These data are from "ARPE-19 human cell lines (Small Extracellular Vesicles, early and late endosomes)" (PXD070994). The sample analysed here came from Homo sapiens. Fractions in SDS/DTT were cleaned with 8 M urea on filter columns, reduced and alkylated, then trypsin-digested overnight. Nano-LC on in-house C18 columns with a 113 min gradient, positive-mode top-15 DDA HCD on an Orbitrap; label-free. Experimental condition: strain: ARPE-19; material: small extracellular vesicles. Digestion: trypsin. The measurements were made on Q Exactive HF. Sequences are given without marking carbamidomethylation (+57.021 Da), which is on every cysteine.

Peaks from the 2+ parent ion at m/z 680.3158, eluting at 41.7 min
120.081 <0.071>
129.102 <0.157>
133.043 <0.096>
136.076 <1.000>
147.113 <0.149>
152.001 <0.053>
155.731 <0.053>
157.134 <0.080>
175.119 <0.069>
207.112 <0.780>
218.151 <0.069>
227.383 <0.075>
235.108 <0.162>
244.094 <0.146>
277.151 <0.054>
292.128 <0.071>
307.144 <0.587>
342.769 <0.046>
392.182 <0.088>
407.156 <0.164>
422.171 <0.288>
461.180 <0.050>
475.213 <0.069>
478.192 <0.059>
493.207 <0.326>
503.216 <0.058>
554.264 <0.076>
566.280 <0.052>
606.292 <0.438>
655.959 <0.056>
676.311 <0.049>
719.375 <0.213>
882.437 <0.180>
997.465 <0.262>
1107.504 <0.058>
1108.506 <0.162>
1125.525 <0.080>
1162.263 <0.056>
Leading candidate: AYQDYILADCK
Assignment confidence: secure
Alternative assignments: none close
Mods: only the fixed ones; Molecular formula: C60H90N14O20S; Precursor error: -0.4 ppm; Share of listed intensity explained: 85%; Bond coverage: 9 of 10; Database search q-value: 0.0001; Taxon: Homo sapiens
Explained peaks: 129.102 = y1-H2O, 133.043 = imm C(cam), 136.076 = imm Y, 147.113 = y1, 207.112 = a2, 235.108 = b2, 244.094 = int. QD, 292.128 = int. YQ, 307.144 = y2, 392.182 = int. DYI, 407.156 = int. YQD, 422.171 = y3, 478.192 = b4, 493.207 = y4, 554.264 = y9-H2O++, 606.292 = y5, 719.375 = y6, 882.437 = y7, 997.465 = y8, 1107.504 = y9-H2O, 1108.506 = y9-NH3, 1125.525 = y9